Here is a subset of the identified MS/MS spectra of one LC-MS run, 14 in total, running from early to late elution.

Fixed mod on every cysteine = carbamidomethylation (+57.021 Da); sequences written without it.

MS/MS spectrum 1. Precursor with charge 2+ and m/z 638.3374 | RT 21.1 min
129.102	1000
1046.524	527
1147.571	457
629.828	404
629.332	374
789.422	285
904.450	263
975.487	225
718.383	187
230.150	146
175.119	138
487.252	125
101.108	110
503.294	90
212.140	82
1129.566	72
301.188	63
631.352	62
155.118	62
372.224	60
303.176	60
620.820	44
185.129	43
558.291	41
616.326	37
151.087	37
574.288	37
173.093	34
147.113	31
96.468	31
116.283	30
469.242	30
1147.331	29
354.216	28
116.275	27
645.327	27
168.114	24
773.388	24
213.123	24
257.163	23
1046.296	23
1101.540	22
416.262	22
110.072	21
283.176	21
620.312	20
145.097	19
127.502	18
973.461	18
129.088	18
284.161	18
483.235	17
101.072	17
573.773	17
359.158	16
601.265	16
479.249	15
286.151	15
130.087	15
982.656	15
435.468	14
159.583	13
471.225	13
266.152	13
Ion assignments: 175.119 is y1+ +R, 303.176 is y2+ +Q, 416.262 is y3+ +L, 503.294 is y4+ +S, 631.352 is y5+ +Q, 718.383 is y6+ +S, 789.422 is y7+ +A, 904.450 is y8+ +D, 975.487 is y9+ +A, 1046.524 is y10+ +A, 1147.571 is y11+ +T, 574.288 is y11++, 230.150 is b2+ +KT, 301.188 is b3+ +A, 372.224 is b4+ +A, 487.252 is b5+ +D, 558.291 is b6+ +A, 645.327 is b7+ +S, 286.151 is y2-NH3+, 1129.566 is y11-H2O+, 212.140 is b2-H2O+, 213.123 is b2-NH3+, 283.176 is b3-H2O+, 284.161 is b3-NH3+, 354.216 is b4-H2O+, 469.242 is b5-H2O+, 101.108 is a1+, 629.332 is parent-H2O++, 629.828 is parent-NH3++, 145.097 is int TA-CO, 173.093 is int TA, 359.158 is int TAAD, 101.072 is imm. Q
Candidates:
1. KTAADASQSLQR (firm, 99%)
PTMs: none | Mass error: +1.9 ppm | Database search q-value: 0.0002

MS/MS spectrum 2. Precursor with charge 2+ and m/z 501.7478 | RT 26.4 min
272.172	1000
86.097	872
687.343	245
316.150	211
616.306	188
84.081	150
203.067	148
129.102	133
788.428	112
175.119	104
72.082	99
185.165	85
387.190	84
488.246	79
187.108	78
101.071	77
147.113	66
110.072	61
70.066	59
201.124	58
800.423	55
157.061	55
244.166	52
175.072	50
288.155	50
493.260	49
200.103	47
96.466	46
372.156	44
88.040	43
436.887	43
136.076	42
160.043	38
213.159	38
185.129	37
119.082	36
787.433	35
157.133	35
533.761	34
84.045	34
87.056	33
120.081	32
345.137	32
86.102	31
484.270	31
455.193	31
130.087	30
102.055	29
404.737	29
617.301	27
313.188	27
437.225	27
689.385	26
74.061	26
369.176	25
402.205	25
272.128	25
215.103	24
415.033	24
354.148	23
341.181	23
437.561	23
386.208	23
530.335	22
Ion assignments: 175.119 is y1+ +R, 272.172 is y2+ +P, 488.246 is y4+ +TD, 687.343 is y6+ +AQ, 800.423 is y7+ +L, 203.067 is b2+ +SD, 316.150 is b3+ +L, 387.190 is b4+ +A, 369.176 is b4-H2O+, 175.072 is a2+, 288.155 is a3+, 157.133 is int LA-CO, 185.129 is int LA, 200.103 is int AQ, 313.188 is int LAQ, 70.066 is imm. P, 74.061 is imm. T, 84.045 is imm. Q-NH3, 86.097 is imm. L/I, 88.040 is imm. D, 101.071 is imm. Q
Candidates:
1. SDLAQTDPR (firm, 99%)
PTMs: none | Mass error: +3.2 ppm | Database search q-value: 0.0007

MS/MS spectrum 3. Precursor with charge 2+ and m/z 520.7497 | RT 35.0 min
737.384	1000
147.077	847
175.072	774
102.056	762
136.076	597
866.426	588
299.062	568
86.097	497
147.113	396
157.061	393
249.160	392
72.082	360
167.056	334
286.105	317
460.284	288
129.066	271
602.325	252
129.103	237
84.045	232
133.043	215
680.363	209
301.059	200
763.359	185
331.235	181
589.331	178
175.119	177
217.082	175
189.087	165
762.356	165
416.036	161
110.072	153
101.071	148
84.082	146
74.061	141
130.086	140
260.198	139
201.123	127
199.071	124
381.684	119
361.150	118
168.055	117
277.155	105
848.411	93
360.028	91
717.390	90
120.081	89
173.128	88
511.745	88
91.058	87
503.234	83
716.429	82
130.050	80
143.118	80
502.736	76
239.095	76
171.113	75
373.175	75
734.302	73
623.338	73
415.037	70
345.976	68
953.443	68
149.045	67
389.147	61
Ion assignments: 147.113 is y1+ +K, 260.198 is y2+ +L, 331.235 is y3+ +A, 623.338 is y5+ +YE, 680.363 is y6+ +G, 737.384 is y7+ +G, 866.426 is y8+ +E, 175.072 is b2+ +SS, 129.103 is y1-H2O+, 130.086 is y1-NH3+, 848.411 is y8-H2O+, 157.061 is b2-H2O+, 286.105 is b3-H2O+, 147.077 is a2+, 511.745 is parent-H2O++, 189.087 is int SE-CO, 199.071 is int SE-H2O, 217.082 is int SE, 84.045 is imm. E-H2O, 84.082 is imm. K-NH3, 86.097 is imm. L/I, 102.056 is imm. E, 136.076 is imm. Y
Candidates:
1. SSEGGYEALK (firm, 99%)
PTMs: none | Mass error: +2.5 ppm | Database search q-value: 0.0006

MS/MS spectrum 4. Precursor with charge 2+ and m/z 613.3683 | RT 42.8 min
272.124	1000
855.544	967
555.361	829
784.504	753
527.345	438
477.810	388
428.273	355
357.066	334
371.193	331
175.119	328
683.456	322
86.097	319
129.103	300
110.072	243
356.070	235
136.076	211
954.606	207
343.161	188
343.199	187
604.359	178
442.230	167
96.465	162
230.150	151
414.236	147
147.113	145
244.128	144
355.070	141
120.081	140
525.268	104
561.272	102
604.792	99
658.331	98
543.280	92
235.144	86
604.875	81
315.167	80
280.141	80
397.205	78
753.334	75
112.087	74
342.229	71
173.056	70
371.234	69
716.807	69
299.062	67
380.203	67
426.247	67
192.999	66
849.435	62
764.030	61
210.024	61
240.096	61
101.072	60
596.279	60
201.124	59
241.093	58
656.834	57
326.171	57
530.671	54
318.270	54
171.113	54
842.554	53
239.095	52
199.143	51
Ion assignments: 175.119 is y1+ +R, 555.361 is y5+, 683.456 is y6+ +K, 342.229 is y6++, 784.504 is y7+ +T, 855.544 is y8+ +A, 428.273 is y8++, 954.606 is y9+ +V, 477.810 is y9++, 527.345 is y10++ +V, 173.056 is b2+ +GD, 272.124 is b3+ +V, 371.193 is b4+ +V, 442.230 is b5+ +A, 543.280 is b6+ +T, 525.268 is b6-H2O+, 244.128 is a3+, 343.199 is a4+, 414.236 is a5+, 604.359 is parent-H2O++, 171.113 is int VA, 199.143 is int VV, 230.150 is int TK, 86.097 is imm. L/I, 112.087 is imm. R-NH3
Candidates:
1. GDVVATKPVLAR (firm, 99%)
PTMs: none | Mass error: +2.5 ppm | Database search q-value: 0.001

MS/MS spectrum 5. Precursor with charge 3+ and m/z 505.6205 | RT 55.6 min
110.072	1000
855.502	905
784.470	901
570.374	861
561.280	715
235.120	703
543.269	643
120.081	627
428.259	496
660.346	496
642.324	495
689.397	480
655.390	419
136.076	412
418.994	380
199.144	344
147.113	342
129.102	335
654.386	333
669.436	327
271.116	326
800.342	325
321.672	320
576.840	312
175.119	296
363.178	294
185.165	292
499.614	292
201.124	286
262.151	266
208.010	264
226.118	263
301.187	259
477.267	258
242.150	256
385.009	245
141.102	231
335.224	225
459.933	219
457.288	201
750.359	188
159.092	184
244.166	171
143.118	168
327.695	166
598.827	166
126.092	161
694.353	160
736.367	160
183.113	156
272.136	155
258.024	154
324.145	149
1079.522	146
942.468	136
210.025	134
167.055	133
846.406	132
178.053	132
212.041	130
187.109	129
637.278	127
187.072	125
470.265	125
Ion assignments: 147.113 is y1+ +K, 301.187 is y3+ +PG, 457.288 is y4+ +R, 570.374 is y5+ +L, 669.436 is y6+ +V, 335.224 is y6++, 784.470 is y7+ +D, 855.502 is y8+ +A, 428.259 is y8++, 576.840 is y11++ +PTV, 689.397 is y14++ +PGA, 459.933 is y14+++, 235.120 is b2+ +HP, 363.178 is b4+ +GA, 561.280 is b6+ +PT, 660.346 is b7+ +V, 846.406 is b9+ +AD, 129.102 is y1-H2O+, 187.109 is y2-NH3+, 543.269 is b6-H2O+, 272.136 is b6-H2O++, 321.672 is b7-H2O++, 598.827 is b12-H2O++, 499.614 is parent-H2O+++, 183.113 is int TV-H2O, 187.072 is int AD, 201.124 is int TV, 226.118 is int PGA, 110.072 is imm. H
Candidates:
1. HPGAPTVADVLRPGK (firm, 99%)
PTMs: none | Mass error: +2.1 ppm | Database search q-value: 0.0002

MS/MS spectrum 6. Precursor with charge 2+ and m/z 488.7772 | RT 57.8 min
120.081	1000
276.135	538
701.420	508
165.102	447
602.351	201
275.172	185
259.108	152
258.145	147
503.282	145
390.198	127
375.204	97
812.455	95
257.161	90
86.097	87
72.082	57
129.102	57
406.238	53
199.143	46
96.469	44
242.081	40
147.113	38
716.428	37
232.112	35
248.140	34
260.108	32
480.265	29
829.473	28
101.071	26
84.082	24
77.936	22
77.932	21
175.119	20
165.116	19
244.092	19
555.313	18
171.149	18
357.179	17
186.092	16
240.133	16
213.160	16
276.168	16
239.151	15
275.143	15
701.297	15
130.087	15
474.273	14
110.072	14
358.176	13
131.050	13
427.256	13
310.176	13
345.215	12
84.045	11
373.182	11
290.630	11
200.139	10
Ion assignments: 147.113 is y1+ +K, 275.172 is y2+ +Q, 390.198 is y3+ +D, 503.282 is y4+ +I, 602.351 is y5+ +V, 701.420 is y6+ +V, 829.473 is y7+ +Q, 276.135 is b2+ +FQ, 375.204 is b3+ +V, 474.273 is b4+ +V, 129.102 is y1-H2O+, 130.087 is y1-NH3+, 257.161 is y2-H2O+, 258.145 is y2-NH3+, 812.455 is y7-NH3+, 406.238 is y7-H2O++, 259.108 is b2-NH3+, 358.176 is b3-NH3+, 248.140 is a2+, 480.265 is parent-NH3++, 171.149 is int VV-CO, 199.143 is int VV, 213.160 is int VI, 244.092 is int DQ, 357.179 is int IDQ, 427.256 is int VVID, 72.082 is imm. V, 84.045 is imm. Q-NH3, 84.082 is imm. K-NH3, 86.097 is imm. L/I, 101.071 is imm. Q, 120.081 is imm. F
Candidates:
1. FQVVIDQK (firm, 99%)
PTMs: none | Mass error: +0.9 ppm | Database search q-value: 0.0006

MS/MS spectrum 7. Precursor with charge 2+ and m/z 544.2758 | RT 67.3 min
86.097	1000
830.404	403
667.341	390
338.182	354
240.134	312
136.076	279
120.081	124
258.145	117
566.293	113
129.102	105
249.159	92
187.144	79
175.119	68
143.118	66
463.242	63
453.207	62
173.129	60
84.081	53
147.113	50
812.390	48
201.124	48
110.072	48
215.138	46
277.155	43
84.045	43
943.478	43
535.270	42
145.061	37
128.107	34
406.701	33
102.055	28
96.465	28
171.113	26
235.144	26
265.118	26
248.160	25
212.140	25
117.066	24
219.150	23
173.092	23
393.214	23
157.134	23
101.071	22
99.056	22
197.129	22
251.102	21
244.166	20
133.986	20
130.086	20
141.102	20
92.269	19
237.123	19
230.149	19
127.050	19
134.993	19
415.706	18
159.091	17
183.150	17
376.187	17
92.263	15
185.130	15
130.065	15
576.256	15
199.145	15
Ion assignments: 175.119 is y1+ +R, 338.182 is y2+ +Y, 453.207 is y3+ +D, 566.293 is y4+ +L, 667.341 is y5+ +T, 830.404 is y6+ +Y, 415.706 is y6++, 145.061 is b2+ +GS, 258.145 is b3+ +L, 812.390 is y6-H2O+, 406.701 is y6-H2O++, 463.242 is y7-H2O++, 127.050 is b2-H2O+, 240.134 is b3-H2O+, 117.066 is a2+, 230.149 is a3+, 535.270 is parent-H2O++, 173.129 is int SL-CO, 187.144 is int TL-CO, 197.129 is int TL-H2O, 201.124 is int SL, 215.138 is int TL, 237.123 is int YT-CO, 249.159 is int LY-CO, 265.118 is int YT, 277.155 is int LY, 86.097 is imm. L/I, 136.076 is imm. Y
Candidates:
1. GSLYTLDYR (firm, 99%)
PTMs: none | Mass error: +2.3 ppm | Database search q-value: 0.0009

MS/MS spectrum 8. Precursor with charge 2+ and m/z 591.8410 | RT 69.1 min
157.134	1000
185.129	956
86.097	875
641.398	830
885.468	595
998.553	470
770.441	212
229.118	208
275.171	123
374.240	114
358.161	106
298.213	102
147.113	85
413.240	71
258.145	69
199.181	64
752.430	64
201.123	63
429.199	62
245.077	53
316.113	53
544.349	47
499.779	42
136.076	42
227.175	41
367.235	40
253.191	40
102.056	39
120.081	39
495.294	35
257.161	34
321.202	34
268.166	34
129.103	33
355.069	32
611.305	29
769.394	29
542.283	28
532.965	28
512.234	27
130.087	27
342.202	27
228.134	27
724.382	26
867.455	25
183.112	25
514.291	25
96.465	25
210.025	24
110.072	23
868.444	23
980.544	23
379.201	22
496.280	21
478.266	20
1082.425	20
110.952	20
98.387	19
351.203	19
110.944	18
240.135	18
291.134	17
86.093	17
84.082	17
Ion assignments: 147.113 is y1+ +K, 275.171 is y2+ +Q, 374.240 is y3+ +V, 544.349 is y5+ +GL, 641.398 is y6+ +P, 321.202 is y6++, 770.441 is y7+ +E, 885.468 is y8+ +D, 998.553 is y9+ +L, 499.779 is y9++, 185.129 is b2+ +AL, 298.213 is b3+ +L, 413.240 is b4+ +D, 542.283 is b5+ +E, 129.103 is y1-H2O+, 130.087 is y1-NH3+, 257.161 is y2-H2O+, 258.145 is y2-NH3+, 752.430 is y7-H2O+, 867.455 is y8-H2O+, 868.444 is y8-NH3+, 980.544 is y9-H2O+, 157.134 is a2+, 514.291 is a5+, 199.181 is int LL-CO, 201.123 is int LD-CO, 227.175 is int LL, 228.134 is int VQ, 229.118 is int LD, 245.077 is int DE, 268.166 is int PGL, 342.202 is int LLD, 358.161 is int LDE, 367.235 is int PGLV, 495.294 is int PGLVQ, 84.082 is imm. K-NH3, 86.097 is imm. L/I, 102.056 is imm. E
Candidates:
1. ALLDEPGLVQK (firm, 99%)
PTMs: none | Mass error: +1.6 ppm | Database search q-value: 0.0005

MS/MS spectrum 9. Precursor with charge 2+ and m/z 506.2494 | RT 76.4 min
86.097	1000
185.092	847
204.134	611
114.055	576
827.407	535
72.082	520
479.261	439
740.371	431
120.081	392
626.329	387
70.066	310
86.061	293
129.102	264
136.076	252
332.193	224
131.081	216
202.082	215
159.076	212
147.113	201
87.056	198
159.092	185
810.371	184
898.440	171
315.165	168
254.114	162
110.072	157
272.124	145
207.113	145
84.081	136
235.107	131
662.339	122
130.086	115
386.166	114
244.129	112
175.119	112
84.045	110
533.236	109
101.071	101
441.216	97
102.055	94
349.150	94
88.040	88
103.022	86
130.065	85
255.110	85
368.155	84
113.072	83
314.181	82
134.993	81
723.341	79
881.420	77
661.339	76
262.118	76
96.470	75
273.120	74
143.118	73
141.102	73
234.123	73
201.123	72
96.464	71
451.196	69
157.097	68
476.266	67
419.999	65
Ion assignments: 147.113 is y1+ +K, 204.134 is y2+ +G, 332.193 is y3+ +Q, 479.261 is y4+ +F, 626.329 is y5+ +F, 740.371 is y6+ +N, 827.407 is y7+ +S, 898.440 is y8+ +A, 114.055 is b1+ +(ac)-A, 185.092 is b2+ +A, 272.124 is b3+ +S, 386.166 is b4+ +N, 533.236 is b5+ +F, 129.102 is y1-H2O+, 130.086 is y1-NH3+, 314.181 is y3-H2O+, 315.165 is y3-NH3+, 723.341 is y6-NH3+, 810.371 is y7-NH3+, 881.420 is y8-NH3+, 441.216 is y8-NH3++, 254.114 is b3-H2O+, 368.155 is b4-H2O+, 86.061 is a1+, 157.097 is a2+, 244.129 is a3+, 131.081 is int AS-CO, 159.076 is int AS, 202.082 is int SN, 234.123 is int NF-CO, 255.110 is int ASN-H2O, 262.118 is int NF, 273.120 is int ASN, 349.150 is int SNF, 84.045 is imm. Q-NH3, 84.081 is imm. K-NH3, 87.056 is imm. N, 101.071 is imm. Q, 120.081 is imm. F
Candidates:
1. (ac)-AASNFFQGK (firm, 99%)
PTMs: acetylation on the N-terminus | Mass error: +2.1 ppm | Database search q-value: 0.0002

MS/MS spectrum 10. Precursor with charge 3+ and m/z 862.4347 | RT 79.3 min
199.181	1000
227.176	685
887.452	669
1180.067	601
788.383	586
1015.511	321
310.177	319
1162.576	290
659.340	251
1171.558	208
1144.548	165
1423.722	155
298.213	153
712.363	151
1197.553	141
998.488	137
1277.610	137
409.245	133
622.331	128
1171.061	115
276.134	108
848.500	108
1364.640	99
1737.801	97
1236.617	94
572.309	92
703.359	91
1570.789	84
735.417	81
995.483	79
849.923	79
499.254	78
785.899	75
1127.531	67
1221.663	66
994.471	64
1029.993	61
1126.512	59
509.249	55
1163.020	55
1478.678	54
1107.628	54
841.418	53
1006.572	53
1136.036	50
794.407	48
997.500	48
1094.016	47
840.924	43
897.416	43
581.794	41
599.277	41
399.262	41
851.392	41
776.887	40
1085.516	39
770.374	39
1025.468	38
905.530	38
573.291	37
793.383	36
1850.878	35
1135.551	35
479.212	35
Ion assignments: 310.177 is y2+ +YK, 409.245 is y3+ +V, 572.309 is y4+ +Y, 659.340 is y5+ +S, 788.383 is y6+ +E, 887.452 is y7+ +V, 1015.511 is y8+ +Q, 1162.576 is y9+ +F, 581.794 is y9++, 1277.610 is y10+ +D, 1364.640 is y11+ +S, 1478.678 is y12+ +N, 1737.801 is y15+ +GTT, 1850.878 is y16+ +I, 994.471 is y17++ +H, 1029.993 is y18++ +A, 1094.016 is y19++ +Q, 1144.548 is y20++ +T, 1180.067 is y21++ +A, 1236.617 is y22++ +L, 227.176 is b2+ +LL, 298.213 is b3+ +A, 399.262 is b4+ +T, 735.417 is b7+ +QAH, 848.500 is b8+ +I, 905.530 is b9+ +G, 1006.572 is b10+ +T, 1221.663 is b12+ +TN, 1423.722 is b14+ +SD, 712.363 is b14++, 1570.789 is b15+ +F, 785.899 is b15++, 849.923 is b16++ +Q, 770.374 is y6-H2O+, 997.500 is y8-H2O+, 998.488 is y8-NH3+, 499.254 is y8-H2O++, 1085.516 is y19-NH3++, 1135.551 is y20-H2O++, 1136.036 is y20-NH3++, 1171.061 is y21-H2O++, 1171.558 is y21-NH3++, 703.359 is b14-H2O++, 776.887 is b15-H2O++, 840.924 is b16-H2O++, 841.418 is b16-NH3++, 199.181 is a2+, 276.134 is int FQ, 479.212 is int VESY
Candidates:
1. LLATQAHIGTTNSDFQVESYVYK (firm, 99%)
PTMs: none | Mass error: +0.5 ppm | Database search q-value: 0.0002

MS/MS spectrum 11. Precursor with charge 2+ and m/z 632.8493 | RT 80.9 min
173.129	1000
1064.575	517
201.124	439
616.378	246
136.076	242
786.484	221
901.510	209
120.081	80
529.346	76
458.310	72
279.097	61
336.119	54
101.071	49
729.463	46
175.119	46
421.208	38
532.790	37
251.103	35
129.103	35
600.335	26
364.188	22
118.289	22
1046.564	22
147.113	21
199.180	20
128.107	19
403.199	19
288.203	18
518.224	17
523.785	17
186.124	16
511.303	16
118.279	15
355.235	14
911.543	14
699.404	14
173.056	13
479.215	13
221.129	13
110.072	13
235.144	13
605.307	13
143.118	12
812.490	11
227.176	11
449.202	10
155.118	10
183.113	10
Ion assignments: 175.119 is y1+ +R, 288.203 is y2+ +L, 458.310 is y4+ +GL, 529.346 is y5+ +A, 616.378 is y6+ +S, 729.463 is y7+ +L, 786.484 is y8+ +G, 901.510 is y9+ +D, 1064.575 is y10+ +Y, 532.790 is y10++, 201.124 is b2+ +TV, 364.188 is b3+ +Y, 479.215 is b4+ +D, 1046.564 is y10-H2O+, 523.785 is y10-H2O++, 183.113 is b2-H2O+, 518.224 is b5-H2O+, 173.129 is a2+, 173.056 is int DG, 199.180 is int LL-CO, 227.176 is int LL, 251.103 is int YD-CO, 279.097 is int YD, 336.119 is int YDG, 355.235 is int AGLL, 449.202 is int YDGL, 136.076 is imm. Y
Candidates:
1. TVYDGLSAGLLR (firm, 99%)
PTMs: none | Mass error: +1.4 ppm | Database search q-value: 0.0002

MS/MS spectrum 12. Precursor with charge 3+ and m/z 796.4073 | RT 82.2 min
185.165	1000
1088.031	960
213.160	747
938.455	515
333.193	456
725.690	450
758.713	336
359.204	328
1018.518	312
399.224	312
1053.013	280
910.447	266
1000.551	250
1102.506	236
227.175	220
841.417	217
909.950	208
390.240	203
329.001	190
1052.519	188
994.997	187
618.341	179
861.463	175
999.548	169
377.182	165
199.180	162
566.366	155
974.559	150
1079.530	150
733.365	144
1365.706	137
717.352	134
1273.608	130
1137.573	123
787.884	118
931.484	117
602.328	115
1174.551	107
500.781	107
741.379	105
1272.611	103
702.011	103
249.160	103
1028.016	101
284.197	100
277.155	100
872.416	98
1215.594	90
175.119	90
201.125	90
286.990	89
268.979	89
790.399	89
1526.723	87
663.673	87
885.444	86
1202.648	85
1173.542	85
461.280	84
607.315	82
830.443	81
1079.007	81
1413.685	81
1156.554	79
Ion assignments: 333.193 is y2+ +WK, 618.341 is y4+ +WV, 733.365 is y5+ +D, 861.463 is y6+ +K, 841.417 is y13++, 909.950 is y14++ +H, 938.455 is y15++ +G, 994.997 is y16++ +I, 1052.519 is y17++ +D, 702.011 is y17+++, 1088.031 is y18++ +A, 725.690 is y18+++, 1137.573 is y19++ +V, 758.713 is y19+++, 213.160 is b2+ +IV, 284.197 is b3+ +A, 399.224 is b4+ +D, 1156.554 is b11+, 885.444 is b16++, 1028.016 is b18++ +WV, 185.165 is a2+, 790.399 is parent-H2O+++, 910.447 is y14++ 13C, 1053.013 is y17++ 13C
Candidates:
1. IVADIGHGYTEEQLKDWVWK (firm, 99%)
PTMs: none | Mass error: +1.8 ppm | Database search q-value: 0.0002

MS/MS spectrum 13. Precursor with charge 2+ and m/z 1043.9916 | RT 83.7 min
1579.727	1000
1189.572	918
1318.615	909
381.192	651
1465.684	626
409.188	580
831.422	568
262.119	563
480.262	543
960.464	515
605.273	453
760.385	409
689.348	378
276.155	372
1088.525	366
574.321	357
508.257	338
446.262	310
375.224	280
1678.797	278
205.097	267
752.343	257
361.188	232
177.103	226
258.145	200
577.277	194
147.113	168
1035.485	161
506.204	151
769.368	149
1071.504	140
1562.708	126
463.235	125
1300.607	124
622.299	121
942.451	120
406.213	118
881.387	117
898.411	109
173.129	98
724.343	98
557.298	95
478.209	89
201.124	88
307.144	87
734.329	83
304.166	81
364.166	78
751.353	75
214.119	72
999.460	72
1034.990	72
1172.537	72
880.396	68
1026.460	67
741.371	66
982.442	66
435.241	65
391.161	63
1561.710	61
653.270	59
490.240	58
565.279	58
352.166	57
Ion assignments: 147.113 is y1+ +K, 276.155 is y2+ +E, 375.224 is y3+ +V, 446.262 is y4+ +A, 574.321 is y5+ +Q, 689.348 is y6+ +D, 760.385 is y7+ +A, 831.422 is y8+ +A, 960.464 is y9+ +E, 1088.525 is y10+ +Q, 1189.572 is y11+ +T, 1318.615 is y12+ +E, 1465.684 is y13+ +F, 1579.727 is y14+ +N, 1678.797 is y15+ +V, 205.097 is b2+ +GF, 262.119 is b3+ +G, 409.188 is b4+ +F, 508.257 is b5+ +V, 622.299 is b6+ +N, 769.368 is b7+ +F, 898.411 is b8+ +E, 999.460 is b9+ +T, 258.145 is y2-H2O+, 557.298 is y5-NH3+, 942.451 is y9-H2O+, 1071.504 is y10-NH3+, 1172.537 is y11-NH3+, 1300.607 is y12-H2O+, 724.343 is y13-H2O++, 1561.710 is y14-H2O+, 1562.708 is y14-NH3+, 605.273 is b6-NH3+, 751.353 is b7-H2O+, 752.343 is b7-NH3+, 880.396 is b8-H2O+, 881.387 is b8-NH3+, 177.103 is a2+, 381.192 is a4+, 480.262 is a5+, 741.371 is a7+, 1034.990 is parent-H2O++, 1035.485 is parent-NH3++, 214.119 is int VN, 304.166 is int GFV, 352.166 is int FGF, 361.188 is int FVN, 391.161 is int NFE
Candidates:
1. GFGFVNFETQEAADQAVEK (firm, 99%)
PTMs: none | Mass error: +2.1 ppm | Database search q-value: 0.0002

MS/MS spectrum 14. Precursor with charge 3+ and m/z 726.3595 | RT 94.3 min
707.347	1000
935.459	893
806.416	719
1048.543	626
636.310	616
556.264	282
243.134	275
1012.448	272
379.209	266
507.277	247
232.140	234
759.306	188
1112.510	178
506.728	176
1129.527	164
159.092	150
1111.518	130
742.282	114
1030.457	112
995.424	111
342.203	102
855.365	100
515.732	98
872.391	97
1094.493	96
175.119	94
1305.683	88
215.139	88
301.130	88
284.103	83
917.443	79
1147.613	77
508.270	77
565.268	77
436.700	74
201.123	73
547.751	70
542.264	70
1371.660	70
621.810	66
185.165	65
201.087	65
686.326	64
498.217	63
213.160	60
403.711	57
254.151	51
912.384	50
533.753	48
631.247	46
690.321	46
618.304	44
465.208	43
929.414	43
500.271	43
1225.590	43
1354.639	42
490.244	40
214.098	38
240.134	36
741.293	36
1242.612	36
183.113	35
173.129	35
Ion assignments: 175.119 is y1+ +R, 232.140 is y2+ +G, 379.209 is y3+ +F, 636.310 is y5+ +EQ, 707.347 is y6+ +A, 806.416 is y7+ +V, 403.711 is y7++, 935.459 is y8+ +E, 1048.543 is y9+ +I, 1147.613 is y10+ +V, 1305.683 is y12+ +GT, 301.130 is b2+ +WN, 631.247 is b5+ +TDN, 759.306 is b6+ +Q, 872.391 is b7+ +L, 929.414 is b8+ +G, 1030.457 is b9+ +T, 1129.527 is b10+ +V, 1242.612 is b11+ +I, 1371.660 is b12+ +E, 490.244 is y4-NH3+, 618.304 is y5-H2O+, 690.321 is y6-NH3+, 917.443 is y8-H2O+, 284.103 is b2-NH3+, 741.293 is b6-H2O+, 742.282 is b6-NH3+, 855.365 is b7-NH3+, 912.384 is b8-NH3+, 1012.448 is b9-H2O+, 1111.518 is b10-H2O+, 1112.510 is b10-NH3+, 1225.590 is b11-NH3+, 1354.639 is b12-NH3+, 173.129 is int TV-CO, 183.113 is int TV-H2O, 185.165 is int VI-CO, 201.087 is int AE, 201.123 is int TV, 213.160 is int VI, 215.139 is int IE-CO, 243.134 is int IE, 342.203 is int VIE, 159.092 is imm. W
Candidates:
1. WNTDNQLGTVIEVAEQFGR (firm, 99%)
PTMs: none | Mass error: +0.8 ppm | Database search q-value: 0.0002

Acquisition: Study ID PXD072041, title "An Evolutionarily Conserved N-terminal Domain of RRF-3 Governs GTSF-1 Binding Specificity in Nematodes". Organisms in this study: Caenorhabditis briggsae and Pristionchus pacificus. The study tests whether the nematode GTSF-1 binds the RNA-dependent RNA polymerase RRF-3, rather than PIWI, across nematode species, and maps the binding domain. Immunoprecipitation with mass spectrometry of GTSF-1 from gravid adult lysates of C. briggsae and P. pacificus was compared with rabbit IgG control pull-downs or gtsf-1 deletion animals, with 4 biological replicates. Experimental condition: material: whole animals (gravid adults); genotype: wild type; treatment: IgG control (rabbit IgG); time: adult; extract: immunoprecipitation. Digested with trypsin. Tandem mass spectra were obtained on Q Exactive Plus by means of HCD fragmentation.